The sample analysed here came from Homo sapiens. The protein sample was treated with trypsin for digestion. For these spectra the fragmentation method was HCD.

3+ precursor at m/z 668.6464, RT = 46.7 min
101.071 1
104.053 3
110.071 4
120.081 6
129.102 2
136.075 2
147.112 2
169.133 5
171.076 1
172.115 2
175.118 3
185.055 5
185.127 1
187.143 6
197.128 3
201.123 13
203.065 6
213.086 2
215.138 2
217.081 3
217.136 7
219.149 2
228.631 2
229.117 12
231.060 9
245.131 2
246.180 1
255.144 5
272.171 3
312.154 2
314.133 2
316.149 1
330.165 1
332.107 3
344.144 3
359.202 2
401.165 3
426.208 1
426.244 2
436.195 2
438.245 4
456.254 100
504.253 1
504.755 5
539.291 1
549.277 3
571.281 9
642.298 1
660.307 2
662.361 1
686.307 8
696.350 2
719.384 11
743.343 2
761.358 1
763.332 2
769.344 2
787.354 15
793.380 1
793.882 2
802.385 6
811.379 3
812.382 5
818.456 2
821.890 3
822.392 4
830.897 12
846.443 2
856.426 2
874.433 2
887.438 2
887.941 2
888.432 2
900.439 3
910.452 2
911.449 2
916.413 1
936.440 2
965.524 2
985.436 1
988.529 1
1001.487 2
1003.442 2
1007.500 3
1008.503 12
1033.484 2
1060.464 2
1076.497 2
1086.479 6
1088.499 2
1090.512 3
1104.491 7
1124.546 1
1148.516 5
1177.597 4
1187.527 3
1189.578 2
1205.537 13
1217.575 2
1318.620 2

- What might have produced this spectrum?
  DDLGPDRFSTLTDDPSPR [confident, 99%]

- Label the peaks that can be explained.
  120.081: Imm-F; 175.118: y1+; 187.143: int. TL-CO; 197.128: int. TL-H2O; 201.123: int. DL-CO; 203.065: a2+; 213.086: int. PD; 215.138: int. TL; 217.081: int. TD; 228.631: y4++; 229.117: int. DL; 231.060: b2+; 255.144: y2-NH3+; 272.171: y2+; 312.154: int. LTD-H2O; 316.149: a3+; 330.165: int. LTD; 332.107: int. TDD; 344.144: b3+; 359.202: y3+; 401.165: b4+; 426.208: int. GPDR; 438.245: y4-H2O+; 456.254: y4+; 571.281: y5+; 686.307: y6+; 696.350: y12++; 769.344: b7+; 787.354: y7+; 793.380: y14-H2O++; 793.882: y14-H2O++ iso1; 802.385: y14++; 821.890: y15-H2O++; 822.392: y15-H2O++ iso1; 830.897: y15++; 887.438: y16++; 887.941: y16++ iso1; 900.439: y8+; 916.413: b8+; 936.440: y17-NH3++; 985.436: b9-H2O+; 1001.487: y9+; 1003.442: b9+; 1076.497: a10+; 1086.479: b10-H2O+; 1104.491: b10+; 1189.578: a11+; 1217.575: b11+; 1318.620: b12+